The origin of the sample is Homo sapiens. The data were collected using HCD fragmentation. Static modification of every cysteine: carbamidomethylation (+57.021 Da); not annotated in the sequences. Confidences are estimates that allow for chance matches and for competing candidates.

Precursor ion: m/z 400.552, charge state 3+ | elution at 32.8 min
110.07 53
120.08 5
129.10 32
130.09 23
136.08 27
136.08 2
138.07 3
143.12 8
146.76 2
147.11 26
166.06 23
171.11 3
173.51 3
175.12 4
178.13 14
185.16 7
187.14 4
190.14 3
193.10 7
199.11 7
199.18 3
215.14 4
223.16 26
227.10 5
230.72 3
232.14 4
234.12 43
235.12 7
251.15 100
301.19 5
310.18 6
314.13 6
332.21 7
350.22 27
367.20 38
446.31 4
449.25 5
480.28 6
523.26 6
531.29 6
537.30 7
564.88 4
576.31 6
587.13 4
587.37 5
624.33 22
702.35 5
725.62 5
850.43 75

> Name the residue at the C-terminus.
Residue: lysine (K).

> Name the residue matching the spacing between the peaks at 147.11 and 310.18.
The spacing comes out at 163.07. That corresponds to tyrosine (Y), residue mass 163.06.

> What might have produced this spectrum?
VLHPESGLGYK
Chance of being right: 0.99
Runners-up: none

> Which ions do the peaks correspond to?
110.07 → imm. H
129.10 → y1-18
130.09 → y1-17
136.08 → imm. Y
143.12 → int(GL-28)
147.11 → y1
171.11 → int(GL)
185.16 → a2
199.11 → int(PE-28)
223.16 → int(LH-28)
227.10 → int(PE)
251.15 → int(LH)
310.18 → y2
314.13 → int(PES)
332.21 → b3-18
350.22 → b3
367.20 → y3
480.28 → y4
537.30 → y5
576.31 → b5
624.33 → y6
702.35 → b7-18
850.43 → y8

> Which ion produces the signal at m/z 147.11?
The annotation at m/z 147.11 is y1, which stands for the last residue (K), charge 1+.

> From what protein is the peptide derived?
Terminal nucleotidyltransferase 5B (TENT5B, Q96A09), residues 114 to 124.